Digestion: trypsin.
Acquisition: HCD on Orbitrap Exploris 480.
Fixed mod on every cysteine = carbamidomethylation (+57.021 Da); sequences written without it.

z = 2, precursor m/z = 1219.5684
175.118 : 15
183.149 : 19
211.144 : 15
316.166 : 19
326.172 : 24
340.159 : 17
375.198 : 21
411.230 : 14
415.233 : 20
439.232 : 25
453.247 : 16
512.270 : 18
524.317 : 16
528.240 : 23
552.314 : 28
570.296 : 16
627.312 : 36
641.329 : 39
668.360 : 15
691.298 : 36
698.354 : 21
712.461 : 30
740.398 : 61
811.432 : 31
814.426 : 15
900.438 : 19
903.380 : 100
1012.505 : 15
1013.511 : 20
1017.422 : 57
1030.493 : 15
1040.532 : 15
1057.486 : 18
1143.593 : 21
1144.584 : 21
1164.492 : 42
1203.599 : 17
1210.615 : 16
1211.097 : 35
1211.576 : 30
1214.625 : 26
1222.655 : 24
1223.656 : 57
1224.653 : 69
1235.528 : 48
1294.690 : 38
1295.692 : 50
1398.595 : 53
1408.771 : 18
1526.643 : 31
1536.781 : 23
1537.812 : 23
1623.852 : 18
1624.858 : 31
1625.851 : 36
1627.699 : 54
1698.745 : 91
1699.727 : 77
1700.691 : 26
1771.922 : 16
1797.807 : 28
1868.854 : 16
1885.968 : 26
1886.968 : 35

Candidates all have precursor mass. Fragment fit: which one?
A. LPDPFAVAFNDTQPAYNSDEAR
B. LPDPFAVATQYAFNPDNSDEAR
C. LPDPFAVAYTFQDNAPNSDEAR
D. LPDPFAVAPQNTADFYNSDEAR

(B)
Tally of matched b and y ions: 13 for A, 21 for B, 13 for C and 13 for D.

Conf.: firm
Interpreted peaks:
y1: 175.118
a2: 183.149
b2: 211.144
internal PFA: 316.166
b3: 326.172
y3: 375.198
internal PFAV: 415.233
b5: 570.296
internal PDPFAV: 627.312
b6: 641.329
y6: 691.298
b7: 740.398
b8: 811.432
y8: 903.380
y9: 1017.422
b10: 1040.532
y10: 1164.492
b11: 1203.599
y11: 1235.528
y12: 1398.595
y13: 1526.643
y14: 1627.699
y15: 1698.745
y16: 1797.807
y17: 1868.854
Likely interfering peptide: LPQNVNFSEIAPILCAGVTTYK, 2+, precursor 1218.14. Ions: b4 453.247, y4 512.270, b5 552.314, y6 668.360, y11 1222.655